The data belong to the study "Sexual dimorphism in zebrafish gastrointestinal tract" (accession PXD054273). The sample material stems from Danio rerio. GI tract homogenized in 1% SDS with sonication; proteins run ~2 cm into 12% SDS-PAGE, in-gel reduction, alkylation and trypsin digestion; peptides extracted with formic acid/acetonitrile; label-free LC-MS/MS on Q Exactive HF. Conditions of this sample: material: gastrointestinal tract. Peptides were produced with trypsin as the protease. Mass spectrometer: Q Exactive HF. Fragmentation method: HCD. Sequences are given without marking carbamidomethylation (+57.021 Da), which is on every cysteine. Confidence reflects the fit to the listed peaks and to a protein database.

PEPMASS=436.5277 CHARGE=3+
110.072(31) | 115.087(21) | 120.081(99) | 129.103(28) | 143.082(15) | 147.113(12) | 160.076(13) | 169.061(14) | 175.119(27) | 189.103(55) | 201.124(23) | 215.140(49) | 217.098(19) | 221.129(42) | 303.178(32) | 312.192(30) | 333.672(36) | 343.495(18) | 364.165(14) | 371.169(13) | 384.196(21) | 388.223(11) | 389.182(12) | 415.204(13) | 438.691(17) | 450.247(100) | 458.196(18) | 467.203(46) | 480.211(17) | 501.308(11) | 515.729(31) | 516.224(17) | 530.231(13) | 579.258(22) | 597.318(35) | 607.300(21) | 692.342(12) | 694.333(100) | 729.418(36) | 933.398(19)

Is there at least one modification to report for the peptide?
None.

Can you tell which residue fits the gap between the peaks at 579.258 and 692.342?
The gap amounts to 113.084; the matching residue is leucine or isoleucine (L/I) at residue mass 113.084.

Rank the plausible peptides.
TFDDHLGTCNK (99%)

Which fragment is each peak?
110.072 = H immonium, 120.081 = F immonium, 129.103 = y1-H2O, 147.113 = y1, 221.129 = a2, 415.204 = y7++, 530.231 = y9++, 579.258 = y5, 692.342 = y6

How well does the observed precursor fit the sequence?
The mass error is +0.1 ppm, as the calculated m/z is 436.5277.